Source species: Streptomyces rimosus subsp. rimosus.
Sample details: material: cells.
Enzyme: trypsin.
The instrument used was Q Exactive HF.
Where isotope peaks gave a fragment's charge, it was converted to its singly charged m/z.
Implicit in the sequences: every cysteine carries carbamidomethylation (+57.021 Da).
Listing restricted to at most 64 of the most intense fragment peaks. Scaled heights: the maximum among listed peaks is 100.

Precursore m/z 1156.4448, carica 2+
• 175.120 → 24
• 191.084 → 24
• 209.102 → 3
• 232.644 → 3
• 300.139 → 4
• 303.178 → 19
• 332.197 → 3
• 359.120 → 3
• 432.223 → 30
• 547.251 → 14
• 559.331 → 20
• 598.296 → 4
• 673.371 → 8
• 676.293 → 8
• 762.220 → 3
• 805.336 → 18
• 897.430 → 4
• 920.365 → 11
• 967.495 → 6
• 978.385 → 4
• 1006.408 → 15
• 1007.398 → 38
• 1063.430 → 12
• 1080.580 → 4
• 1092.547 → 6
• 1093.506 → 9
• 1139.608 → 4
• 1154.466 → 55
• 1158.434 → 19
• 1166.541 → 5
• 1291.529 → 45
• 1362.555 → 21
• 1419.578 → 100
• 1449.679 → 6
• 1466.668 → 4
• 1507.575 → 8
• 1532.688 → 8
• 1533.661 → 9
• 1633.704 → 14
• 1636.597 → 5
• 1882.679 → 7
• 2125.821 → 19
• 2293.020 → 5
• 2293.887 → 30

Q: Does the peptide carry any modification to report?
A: No.

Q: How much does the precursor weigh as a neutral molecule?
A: Neutral mass = 2 × (m/z − 1.00728) = 2310.875 Da.

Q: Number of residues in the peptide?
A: Residues: 20.

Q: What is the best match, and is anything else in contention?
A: ADDGCCTLGAHFSDEEDEQR
Confidence in the match: very high
Also possible: -

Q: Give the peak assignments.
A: 175.120 is y1, 209.102 is int AH, 303.178 is y2, 359.120 is b4, 432.223 is y3, 547.251 is y4, 676.293 is y5, 762.220 is b7-H2O, 805.336 is y6, 920.365 is y7, 1007.398 is y8, 1063.430 is y18(2+), 1154.466 is y9, 1158.434 is b11, 1291.529 is y10, 1362.555 is y11, 1419.578 is y12, 1507.575 is b14, 1532.688 is y13, 1633.704 is y14, 1636.597 is b15, 2125.821 is y18

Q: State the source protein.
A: DUF3109 family protein (SRIMR7_17015, A0ABY3Z0M7), residues 82 to 101.

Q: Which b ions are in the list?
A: b4, b11, b14 and b15.

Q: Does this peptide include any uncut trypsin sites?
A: There are none.

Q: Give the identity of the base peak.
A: The signal at m/z 1419.578 corresponds to y12, namely the last 12 residues (GAHFSDEEDEQR), charge 1+.